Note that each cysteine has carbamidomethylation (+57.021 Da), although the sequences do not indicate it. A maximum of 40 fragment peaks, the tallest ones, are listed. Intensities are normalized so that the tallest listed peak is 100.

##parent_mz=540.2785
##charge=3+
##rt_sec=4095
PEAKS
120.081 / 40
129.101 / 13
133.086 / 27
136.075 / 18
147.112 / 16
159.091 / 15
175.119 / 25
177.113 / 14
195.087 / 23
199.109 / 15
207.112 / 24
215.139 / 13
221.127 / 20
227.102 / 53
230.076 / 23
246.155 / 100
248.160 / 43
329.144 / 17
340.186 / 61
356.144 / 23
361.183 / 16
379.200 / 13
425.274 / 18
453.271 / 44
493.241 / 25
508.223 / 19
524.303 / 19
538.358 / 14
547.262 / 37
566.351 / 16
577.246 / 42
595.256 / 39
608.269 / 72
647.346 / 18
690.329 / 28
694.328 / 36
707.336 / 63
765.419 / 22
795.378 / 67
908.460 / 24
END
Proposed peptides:
* IPELLASGMVDNMTK (confidence 99%)
Elemental formula: C69H119N17O23S2
Precursor error: +1.9 ppm
Explained intensity: 36%
Bonds covered: 9 of 14
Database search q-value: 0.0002
From protein: Leukocyte elastase inhibitor (SERPINB1, P30740)
Taxon: Homo sapiens
Precursor neutral mass: 1617.814 Da
Assignments:
129.101 y1-18
147.112 y1
248.160 y2
329.144 int. VDN
340.186 b3
379.200 y3
425.274 a4
453.271 b4
493.241 y4
524.303 int. PELLA
538.358 a5
566.351 b5
608.269 y5
707.336 y6
Apparently also in the isolation window: GHGAGGASILTFWDAR (3+, m/z 539.27): y1 175.119, b2 195.087, y2 246.155, y3 361.183, b7 508.223, y4 547.262, b8 595.256, y5 694.328, y6 795.378, y7 908.460

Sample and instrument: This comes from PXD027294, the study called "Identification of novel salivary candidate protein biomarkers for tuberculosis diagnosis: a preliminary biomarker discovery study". The biological source of the sample is Homo sapiens. Experimental condition: material: saliva. Proteins were cut into peptides with trypsin. Fragmentation was carried out by HCD, with Q Exactive as the instrument.